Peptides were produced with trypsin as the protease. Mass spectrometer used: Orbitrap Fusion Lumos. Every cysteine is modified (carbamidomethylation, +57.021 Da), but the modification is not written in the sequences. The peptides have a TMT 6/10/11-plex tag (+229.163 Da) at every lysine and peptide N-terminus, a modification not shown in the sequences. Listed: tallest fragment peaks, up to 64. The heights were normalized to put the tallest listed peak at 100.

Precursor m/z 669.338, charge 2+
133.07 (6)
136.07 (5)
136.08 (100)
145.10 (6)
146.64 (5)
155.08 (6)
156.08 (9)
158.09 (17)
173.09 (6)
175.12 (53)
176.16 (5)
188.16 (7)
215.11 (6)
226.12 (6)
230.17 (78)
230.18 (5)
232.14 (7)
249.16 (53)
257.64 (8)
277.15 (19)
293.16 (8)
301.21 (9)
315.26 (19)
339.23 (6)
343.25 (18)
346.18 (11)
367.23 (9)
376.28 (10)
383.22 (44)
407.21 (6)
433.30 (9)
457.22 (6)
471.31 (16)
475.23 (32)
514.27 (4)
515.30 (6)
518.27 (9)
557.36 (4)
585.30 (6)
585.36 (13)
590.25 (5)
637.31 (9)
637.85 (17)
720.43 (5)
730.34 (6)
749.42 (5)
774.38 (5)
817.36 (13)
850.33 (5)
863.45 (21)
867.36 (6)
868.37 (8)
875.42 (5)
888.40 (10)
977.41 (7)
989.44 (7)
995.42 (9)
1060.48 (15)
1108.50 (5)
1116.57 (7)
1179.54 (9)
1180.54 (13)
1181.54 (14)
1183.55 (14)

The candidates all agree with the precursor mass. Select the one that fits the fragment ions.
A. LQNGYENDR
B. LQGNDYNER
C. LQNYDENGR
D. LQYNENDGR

Option C. Per candidate, the matched b and y ions number 6 for A, 5 for B, 11 for C and 7 for D.

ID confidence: 99%
Peak identities: 136.08 imm. Y; 158.09 y1-NH3; 175.12 y1; 215.11 y2-NH3; 230.17 intact tag; 232.14 y2; 315.26 a1; 343.25 b1; 346.18 y3; 457.22 y4-H2O; 471.31 b2; 475.23 y4; 557.36 a3; 585.36 b3; 590.25 y5; 850.33 y7-NH3; 863.45 b5; 867.36 y7; 977.41 y8-H2O; 995.42 y8